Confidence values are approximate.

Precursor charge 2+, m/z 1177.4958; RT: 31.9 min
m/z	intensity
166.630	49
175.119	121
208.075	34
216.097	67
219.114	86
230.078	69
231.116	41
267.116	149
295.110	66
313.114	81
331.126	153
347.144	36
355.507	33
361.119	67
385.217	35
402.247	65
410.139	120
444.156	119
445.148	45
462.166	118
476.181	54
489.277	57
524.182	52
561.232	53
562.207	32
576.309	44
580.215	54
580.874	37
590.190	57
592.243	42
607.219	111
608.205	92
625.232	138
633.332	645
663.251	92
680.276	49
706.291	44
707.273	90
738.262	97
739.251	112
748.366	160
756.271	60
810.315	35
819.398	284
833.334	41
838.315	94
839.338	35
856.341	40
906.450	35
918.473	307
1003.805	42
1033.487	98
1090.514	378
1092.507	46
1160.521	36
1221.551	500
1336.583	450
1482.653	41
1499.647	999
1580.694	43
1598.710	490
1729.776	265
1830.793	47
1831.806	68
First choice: YMDNTMVYDMGDVADGSSGGIR
Probability: 99%
Mass error: +4.7 ppm
Cleavages seen: 18 of 21
Residues the ladder does not order: Y1-M2, G19-I21
Assignments:
166.630	49	unassigned
175.119	121	y1
208.075	34	unassigned
216.097	67	int NT
219.114	86	unassigned
230.078	69	int DN
231.116	41	int MV
267.116	149	a2
295.110	66	b2
313.114	81	int DNT-H2O
331.126	153	int DNT
347.144	36	unassigned
355.507	33	unassigned
361.119	67	int MDN
385.217	35	y4-NH3
402.247	65	y4
410.139	120	b3
444.156	119	unassigned
445.148	45	unassigned
462.166	118	int MDNT
476.181	54	unassigned
489.277	57	y5
524.182	52	b4
561.232	53	unassigned
562.207	32	unassigned
576.309	44	y6
580.215	54	unassigned
580.874	37	unassigned
590.190	57	unassigned
592.243	42	unassigned
607.219	111	b5-H2O
608.205	92	b5-NH3
625.232	138	b5
633.332	645	y7
663.251	92	unassigned
680.276	49	unassigned
706.291	44	unassigned
707.273	90	unassigned
738.262	97	b6-H2O
739.251	112	b6-NH3
748.366	160	y8
756.271	60	b6
810.315	35	unassigned
819.398	284	y9
833.334	41	unassigned
838.315	94	b7-NH3
839.338	35	unassigned
856.341	40	unassigned
906.450	35	unassigned
918.473	307	y10
1003.805	42	unassigned
1033.487	98	y11
1090.514	378	y12
1092.507	46	unassigned
1160.521	36	unassigned
1221.551	500	y13
1336.583	450	y14
1482.653	41	unassigned
1499.647	999	y15
1580.694	43	y16-H2O
1598.710	490	y16
1729.776	265	y17
1830.793	47	y18
1831.806	68	y18 iso1

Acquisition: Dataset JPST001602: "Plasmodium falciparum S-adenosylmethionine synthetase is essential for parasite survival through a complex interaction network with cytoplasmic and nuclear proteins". Experimental condition: organism: Plasmodium falciparum; strain: NF54; extract: streptavidin pull-down of biotinylated proteins; method: nanoLC-MS/MS Orbitrap Exploris 480 DDA positive mode. Digestion was done with trypsin. The method of fragmentation was HCD.